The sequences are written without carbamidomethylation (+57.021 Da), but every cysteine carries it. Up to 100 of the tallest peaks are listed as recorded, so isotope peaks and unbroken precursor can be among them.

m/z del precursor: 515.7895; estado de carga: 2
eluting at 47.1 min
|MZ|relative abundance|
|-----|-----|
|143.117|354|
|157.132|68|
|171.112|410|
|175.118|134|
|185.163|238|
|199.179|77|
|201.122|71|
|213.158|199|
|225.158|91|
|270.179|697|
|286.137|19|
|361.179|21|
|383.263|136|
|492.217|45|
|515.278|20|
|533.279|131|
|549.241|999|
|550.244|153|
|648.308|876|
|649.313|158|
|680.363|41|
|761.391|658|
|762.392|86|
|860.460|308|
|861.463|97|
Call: GIVLVGMGER
Estimated confidence: secure, 99%
PTMs: none
Elemental formula: C44H79N13O13S
Monoisotopic mass: 1029.5641 Da
Precursor error: +0.3 ppm
Share of listed intensity explained: 92%
Bond coverage: 7 of 9
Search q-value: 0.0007
Precursor neutral mass: 1029.564 Da
Stretches of unproven order: G1-I2, G8-E9
Fragment ions:
- 549.24: y5
- 648.31: y6
- 270.18: b3
- 761.39: y7
- 171.11: b2
- 143.12: a2
- 860.46: y8
- 185.16: internal IV-CO
- 213.16: internal IV
- 649.31: y6 isotope
- 550.24: y5 isotope
- 383.26: b4
- 175.12: y1
- 861.46: y8 isotope
- 762.39: y7 isotope
- 492.22: y4
- 361.18: y3

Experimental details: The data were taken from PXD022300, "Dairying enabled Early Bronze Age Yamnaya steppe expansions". Experimental condition: organism: Homo sapiens; material: dental calculus (ancient). Digestion of the proteins employed trypsin. Acquisition was done on Q Exactive HF.